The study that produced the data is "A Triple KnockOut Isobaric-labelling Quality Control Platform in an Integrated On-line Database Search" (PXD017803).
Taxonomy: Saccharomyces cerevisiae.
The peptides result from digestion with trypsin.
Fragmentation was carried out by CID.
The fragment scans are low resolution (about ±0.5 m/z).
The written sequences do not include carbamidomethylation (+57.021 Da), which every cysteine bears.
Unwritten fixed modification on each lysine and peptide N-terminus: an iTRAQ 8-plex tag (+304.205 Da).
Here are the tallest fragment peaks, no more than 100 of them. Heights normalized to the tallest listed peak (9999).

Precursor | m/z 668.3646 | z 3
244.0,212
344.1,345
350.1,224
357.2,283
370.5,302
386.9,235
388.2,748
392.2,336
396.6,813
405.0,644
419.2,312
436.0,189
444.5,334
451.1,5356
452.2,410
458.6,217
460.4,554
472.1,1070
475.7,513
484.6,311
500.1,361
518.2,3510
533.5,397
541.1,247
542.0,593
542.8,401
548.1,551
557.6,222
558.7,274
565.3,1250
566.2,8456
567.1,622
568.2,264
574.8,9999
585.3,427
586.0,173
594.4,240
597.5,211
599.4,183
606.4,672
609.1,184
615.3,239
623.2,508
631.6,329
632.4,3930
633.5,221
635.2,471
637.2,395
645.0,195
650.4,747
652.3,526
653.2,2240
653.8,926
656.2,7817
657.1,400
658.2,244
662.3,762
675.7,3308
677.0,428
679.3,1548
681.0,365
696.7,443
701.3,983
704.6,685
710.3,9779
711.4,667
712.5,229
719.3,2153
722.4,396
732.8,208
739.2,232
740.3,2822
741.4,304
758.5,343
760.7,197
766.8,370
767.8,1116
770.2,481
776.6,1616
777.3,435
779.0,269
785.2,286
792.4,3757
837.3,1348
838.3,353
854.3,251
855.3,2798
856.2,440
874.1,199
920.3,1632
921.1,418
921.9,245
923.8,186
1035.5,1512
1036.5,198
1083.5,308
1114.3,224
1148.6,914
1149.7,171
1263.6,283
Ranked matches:
1. SSSLIQDLDSSDK | near certain, 99%
Intensity explained: 67% | Cleavages seen: 9 of 12 | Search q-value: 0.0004 | From protein: Nucleolar protein 58 (NOP58, Q12499) | Location: 25-37 | Species: Saccharomyces cerevisiae | Precursor neutral mass: 2002.072 Da | Stretches of unproven order: S2-L4, S11-D12
Peaks accounted for:
| m/z | ion |
|---|---|
| 392.2 | b1 |
| 396.6 | b5^2 |
| 451.1 | y1 or a2 |
| 518.2 | b7^2 |
| 566.2 | y2 or b3 |
| 574.8 | b8^2 |
| 606.4 | y8^2 |
| 632.4 | b9^2 |
| 653.2 | y3 |
| 653.8 | y9-H2O^2 |
| 675.7 | b10^2 |
| 679.3 | b4 |
| 710.3 | b11-H2O^2 or y10-H2O^2 |
| 719.3 | y10^2 or b11^2 |
| 740.3 | y4 |
| 741.4 | y4 13C |
| 767.8 | b12-H2O^2 |
| 776.6 | b12^2 |
| 792.4 | b5 |
| 837.3 | y5-H2O |
| 855.3 | y5 |
| 856.2 | y5 13C |
| 920.3 | b6 |
| 1035.5 | b7 |
| 1036.5 | b7 13C |
| 1083.5 | y7 |
| 1148.6 | b8 |
| 1149.7 | b8 13C |
| 1263.6 | b9 |